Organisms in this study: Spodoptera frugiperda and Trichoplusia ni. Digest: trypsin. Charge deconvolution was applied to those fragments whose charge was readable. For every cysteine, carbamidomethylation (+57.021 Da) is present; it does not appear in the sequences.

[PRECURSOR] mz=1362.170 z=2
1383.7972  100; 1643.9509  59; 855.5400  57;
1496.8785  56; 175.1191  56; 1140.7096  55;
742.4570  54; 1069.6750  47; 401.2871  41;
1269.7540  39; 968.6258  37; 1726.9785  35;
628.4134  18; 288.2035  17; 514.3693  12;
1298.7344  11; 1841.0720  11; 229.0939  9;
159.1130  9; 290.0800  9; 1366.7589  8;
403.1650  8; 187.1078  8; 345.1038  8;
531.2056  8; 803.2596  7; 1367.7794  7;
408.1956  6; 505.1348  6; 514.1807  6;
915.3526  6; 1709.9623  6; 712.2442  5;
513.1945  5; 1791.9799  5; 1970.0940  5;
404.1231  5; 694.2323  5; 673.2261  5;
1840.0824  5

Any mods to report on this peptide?
Yes, this peptide carries oxidation on M9.

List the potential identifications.
SVDDNCELM[+15.9949]FLNEATLLNNILIR (prob. 0.99)

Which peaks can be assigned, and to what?
159.1130 is a2 | 175.1191 is y1 | 187.1078 is b2 | 229.0939 is NN internal | 288.2035 is y2 | 290.0800 is CE internal | 345.1038 is DDN internal | 401.2871 is y3 | 403.1650 is CEL internal | 404.1231 is NCE internal | 408.1956 is LM[+15.9949]F internal | 505.1348 is DDNC internal | 513.1945 is b5-H2O | 514.1807 is b5-NH3 | 514.3693 is y4 | 531.2056 is b5 | 628.4134 is y5 | 673.2261 is b6-H2O | 742.4570 is y6 | 803.2596 is b7-NH3 | 855.5400 is y7 | 915.3526 is b8-H2O | 968.6258 is y8 | 1069.6750 is y9 | 1140.7096 is y10 | 1269.7540 is y11 | 1366.7589 is y12-NH3 | 1383.7972 is y12 | 1496.8785 is y13 | 1643.9509 is y14 | 1726.9785 is y15-CH4SO | 1840.0824 is y16-CH4SO

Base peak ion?
The annotation at m/z 1383.7972 is y12, which stands for the last 12 residues (NEATLLNNILIR), charge 1+.

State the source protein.
Myosin heavy chain 95F isoform X1 (LOC118268178, A0A9R0D2Z9, Spodoptera frugiperda), residues 58 to 80.

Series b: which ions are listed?
b2 and b5.

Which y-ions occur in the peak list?
y1, y2, y3, y4, y5, y6, y7, y8, y9, y10, y11, y12, y13 and y14.